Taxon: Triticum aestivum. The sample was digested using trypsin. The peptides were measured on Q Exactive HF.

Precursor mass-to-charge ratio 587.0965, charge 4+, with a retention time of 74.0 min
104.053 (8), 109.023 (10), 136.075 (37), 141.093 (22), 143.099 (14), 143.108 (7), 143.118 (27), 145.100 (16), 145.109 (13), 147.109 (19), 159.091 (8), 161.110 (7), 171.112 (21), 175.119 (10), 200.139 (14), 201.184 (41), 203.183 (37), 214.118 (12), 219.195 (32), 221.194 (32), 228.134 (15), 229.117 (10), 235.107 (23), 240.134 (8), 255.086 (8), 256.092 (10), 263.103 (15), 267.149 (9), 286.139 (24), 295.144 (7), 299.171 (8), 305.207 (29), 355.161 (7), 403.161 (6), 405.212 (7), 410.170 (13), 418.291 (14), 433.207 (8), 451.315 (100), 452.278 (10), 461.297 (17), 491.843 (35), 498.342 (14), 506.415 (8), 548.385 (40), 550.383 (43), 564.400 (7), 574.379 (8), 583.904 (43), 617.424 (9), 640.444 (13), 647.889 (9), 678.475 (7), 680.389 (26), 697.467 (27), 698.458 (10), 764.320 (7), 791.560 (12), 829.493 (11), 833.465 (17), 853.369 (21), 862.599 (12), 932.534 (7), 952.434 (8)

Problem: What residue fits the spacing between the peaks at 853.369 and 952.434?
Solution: The gap is 99.065, which matches valine (V), residue mass 99.068.

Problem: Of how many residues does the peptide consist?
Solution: A total of 16 residues.

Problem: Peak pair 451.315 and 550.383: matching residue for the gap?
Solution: Between the peaks lies a gap of 99.068, matching valine (V), for which the residue mass is 99.068.

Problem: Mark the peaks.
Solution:
* 451.315 = y1 +K[+304.2054]
* 550.383 = y2 +V
* 491.843 = y3++ +K[+304.2054]
* 548.385 = y4++ +L
* 583.904 = y5++ +A
* 640.444 = y6++ +L
* 697.467 = y7++ +N
* 498.342 = y8+++ +V
* 171.112 = b2 +VA
* 286.139 = b3 +D
* 433.207 = b4 +F
* 853.369 = b8
* 952.434 = b9 +V
* 764.320 = b7-H2O
* 143.118 = a2
* 405.212 = a4
* 299.171 = NLA internal
* 410.170 = DFF internal
* 617.424 = ALK[+304.2054] internal

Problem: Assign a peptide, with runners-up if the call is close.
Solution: VADFFDSAVNLALK[+304.2054]VK[+304.2054] (0.99)

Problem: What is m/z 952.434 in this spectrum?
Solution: The annotation at m/z 952.434 is b9, which stands for the first 9 residues (VADFFDSAV), charge 1+.

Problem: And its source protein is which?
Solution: Serine hydroxymethyltransferase (LOC123096060, A0A0C4BJE5), residues 442 to 457; it is shared, with other genes numbering 1.

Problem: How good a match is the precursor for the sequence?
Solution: m/z (calc) = 587.0977; error = -2.0 ppm.

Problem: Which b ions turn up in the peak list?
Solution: b2, b3, b4, b8 and b9.